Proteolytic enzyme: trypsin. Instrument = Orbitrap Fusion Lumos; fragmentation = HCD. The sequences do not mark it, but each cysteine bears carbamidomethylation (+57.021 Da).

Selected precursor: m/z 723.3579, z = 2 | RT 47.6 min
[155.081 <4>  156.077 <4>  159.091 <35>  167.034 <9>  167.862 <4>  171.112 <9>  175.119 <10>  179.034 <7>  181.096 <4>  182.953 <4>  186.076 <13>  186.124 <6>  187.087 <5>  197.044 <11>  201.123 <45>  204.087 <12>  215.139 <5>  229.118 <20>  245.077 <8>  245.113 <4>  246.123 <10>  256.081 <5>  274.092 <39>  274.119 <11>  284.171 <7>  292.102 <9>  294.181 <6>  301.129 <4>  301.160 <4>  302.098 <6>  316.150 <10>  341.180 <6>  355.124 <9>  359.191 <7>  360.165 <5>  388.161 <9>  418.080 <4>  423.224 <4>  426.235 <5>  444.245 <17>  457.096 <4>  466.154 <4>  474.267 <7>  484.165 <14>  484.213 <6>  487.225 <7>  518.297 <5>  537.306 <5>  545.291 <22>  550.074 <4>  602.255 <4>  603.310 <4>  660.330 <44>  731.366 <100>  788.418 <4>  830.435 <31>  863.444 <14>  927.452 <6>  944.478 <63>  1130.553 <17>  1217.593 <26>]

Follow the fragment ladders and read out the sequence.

A neutral mass of 1444.701 Da follows from the precursor at m/z 723.3579 with charge 2+.

y-ion ladder, read starting at the C-terminus, from H2O plus a proton (19.018):
y1 175.119: +156.101 = R
y? 474.267: +299.148 = a gap that may be L/I + W (this step gives no order)
y? 603.310: +129.043 = E
y? 660.330: +57.020 = G
y? 731.366: +71.036 = A
y? 830.435: +99.069 = V
y? 944.478: +114.043 = N
y? 1130.553: +186.075 = W
y? 1217.593: +87.040 = S
Remainder from the last y ion to MH+: 228.12 = a gap that may be D + L/I, or E + V (this step gives no order)

The b series is read from the N-terminus and starts from a proton (1.007):
b2 229.118: +228.111 = a gap that may be D + L/I, or E + V, or M + P (this step gives no order)
b3 316.150: +87.032 = S

Sequence with mass gaps: [gap 228.111]SWNVAGE[gap 299.148]R.

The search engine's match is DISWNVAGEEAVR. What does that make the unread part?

DI accounts for the 228.111 gap (calc. 228.111).
EAV accounts for the 299.148 gap (calc. 299.148).
Total: 1444.695 Da calculated, 1444.701 Da from the precursor.

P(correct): 99%
Assigned peaks: 175.12 y1 | 474.27 y4 | 603.31 y5 | 660.33 y6 | 731.37 y7 | 830.44 y8 | 944.48 y9 | 1130.55 y10 | 1217.59 y11 | 229.12 b2 | 316.15 b3 | 927.45 y9-NH3 | 201.12 a2 | 171.11 internal VA | 246.12 internal SW-CO | 274.12 internal SW | 301.13 internal WN | 388.16 internal SWN | 159.09 immonium W